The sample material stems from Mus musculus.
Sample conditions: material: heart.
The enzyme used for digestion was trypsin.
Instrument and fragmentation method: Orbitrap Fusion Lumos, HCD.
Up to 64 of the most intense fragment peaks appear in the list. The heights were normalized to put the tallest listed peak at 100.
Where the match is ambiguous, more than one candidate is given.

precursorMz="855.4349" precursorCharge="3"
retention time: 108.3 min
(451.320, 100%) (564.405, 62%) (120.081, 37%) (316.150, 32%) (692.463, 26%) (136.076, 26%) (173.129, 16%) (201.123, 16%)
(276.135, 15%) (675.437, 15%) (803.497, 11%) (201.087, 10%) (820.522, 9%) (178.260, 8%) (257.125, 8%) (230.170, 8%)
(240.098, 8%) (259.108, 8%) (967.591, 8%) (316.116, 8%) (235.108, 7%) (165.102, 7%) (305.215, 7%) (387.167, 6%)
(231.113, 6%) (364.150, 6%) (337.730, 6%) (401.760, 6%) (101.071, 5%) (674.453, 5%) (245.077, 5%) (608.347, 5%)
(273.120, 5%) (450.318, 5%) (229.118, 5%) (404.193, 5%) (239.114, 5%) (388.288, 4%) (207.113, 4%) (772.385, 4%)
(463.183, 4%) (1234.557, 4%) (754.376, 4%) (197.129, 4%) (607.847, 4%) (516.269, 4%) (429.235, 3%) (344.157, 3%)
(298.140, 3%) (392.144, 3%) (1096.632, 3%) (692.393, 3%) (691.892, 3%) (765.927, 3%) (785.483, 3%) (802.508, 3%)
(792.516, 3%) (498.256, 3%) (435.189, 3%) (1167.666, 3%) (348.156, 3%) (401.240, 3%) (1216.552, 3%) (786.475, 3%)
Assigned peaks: 451.320 is y1 | 564.405 is y2 | 692.463 is y3 | 820.522 is y4 | 967.591 is y5 | 1096.632 is y6 | 1167.666 is y7 | 201.123 is b2 | 316.150 is b3 | 429.235 is b4 | 516.269 is b5 | 772.385 is b8 | 1234.557 is b12 | 674.453 is y3-H2O | 675.437 is y3-NH3 | 802.508 is y4-H2O | 803.497 is y4-NH3 | 298.140 is b3-H2O | 498.256 is b5-H2O | 754.376 is b8-H2O | 1216.552 is b12-H2O | 173.129 is a2 | 401.240 is a4 | 201.087 is internal-EA | 207.113 is internal-AY-CO | 229.118 is internal-LD | 235.108 is internal-AY | 245.077 is internal-DE | 257.125 is internal-QQ | 273.120 is internal-SGQ | 276.135 is internal-FQ | 316.116 is internal-DEA | 344.157 is internal-SGQA | 348.156 is internal-AEF | 364.150 is internal-EAY | 392.144 is internal-FDE | 404.193 is internal-FQQ | 435.189 is internal-EAYA | 463.183 is internal-AFDE | 101.071 is Q immonium | 120.081 is F immonium | 136.076 is Y immonium | 305.215 is tag ion
Possible identities: {"SLDLSGQAFDEAYAEFQQLK(+304.21)": "confident"}
Elemental formula: C109[13C]7H175N25[15N]2O38; Precursor error: +2.4 ppm; Matched intensity: 83%; Bonds covered: 13 of 19; Neutral mass: 2563.283 Da